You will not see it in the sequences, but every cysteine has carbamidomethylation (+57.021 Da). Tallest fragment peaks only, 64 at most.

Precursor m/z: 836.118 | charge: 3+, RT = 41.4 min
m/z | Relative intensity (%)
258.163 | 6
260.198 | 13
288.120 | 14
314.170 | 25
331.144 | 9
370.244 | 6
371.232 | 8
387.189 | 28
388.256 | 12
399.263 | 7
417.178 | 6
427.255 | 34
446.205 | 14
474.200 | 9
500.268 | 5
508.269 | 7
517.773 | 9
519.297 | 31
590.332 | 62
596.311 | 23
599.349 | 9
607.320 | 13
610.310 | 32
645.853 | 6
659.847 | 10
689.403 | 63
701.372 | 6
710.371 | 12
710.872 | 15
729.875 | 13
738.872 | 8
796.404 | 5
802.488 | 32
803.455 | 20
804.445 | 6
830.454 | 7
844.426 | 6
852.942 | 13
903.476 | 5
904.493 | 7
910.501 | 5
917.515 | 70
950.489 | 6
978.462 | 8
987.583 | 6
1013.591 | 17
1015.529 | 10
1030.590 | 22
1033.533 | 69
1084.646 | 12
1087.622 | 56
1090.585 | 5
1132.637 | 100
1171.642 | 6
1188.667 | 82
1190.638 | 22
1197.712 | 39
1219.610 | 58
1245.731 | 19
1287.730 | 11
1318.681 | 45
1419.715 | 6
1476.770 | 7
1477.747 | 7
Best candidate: LQVEHPVTEWVTGLDLVAMQIK (99%)
Monoisotopic mass: 2505.3301 Da; Matched intensity: 68%; Bond coverage: 15 of 21; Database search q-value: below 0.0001; Protein: Propionyl-CoA carboxylase, alpha subunit (pccA, Q1DDA2); Measured neutral mass: 2505.332 Da; Order taken from the database: L1-H5, P6-V7, I21-K22
Explained peaks:
  1188.67 y11
  917.52 y8
  1033.53 b9
  689.40 y6
  590.33 y5
  1219.61 b10
  1087.62 y10
  1318.68 b11
  802.49 y7
  610.31 b10++
  519.30 y4
  387.19 int(TGLD)
  1030.59 y9
  803.46 b7
  710.87 b12++ M+1
  260.20 y2
  729.88 b13-H2O++
  607.32 b5
  852.94 b15++
  710.37 b12++
  388.26 y3
  1287.73 y12
  659.85 b11++
  1015.53 b9-H2O
  331.14 int(AMQ)
  371.23 y3-NH3
  738.87 b13++
  830.45 precursor-NH3+++
  1476.77 b13
  904.49 b8
  508.27 b9-H2O++
  1171.64 y11-NH3
  370.24 y3-H2O
  844.43 b15-NH3++
  701.37 b12-H2O++
  1419.72 b12
  417.18 int(TEW)
  950.49 b17-NH3++
Probable second peptide in the scan: EALIIPVVITVYADR/2 at m/z 836.49, with b3 314.17, b4 427.26, y10 1132.64, y11 1245.73

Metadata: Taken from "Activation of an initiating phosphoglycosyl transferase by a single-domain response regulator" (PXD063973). The specimen is from Myxococcus xanthus DK 1622. Protease for the digest: trypsin. Instrument used: Orbitrap Exploris 480. Fragmentation used: HCD.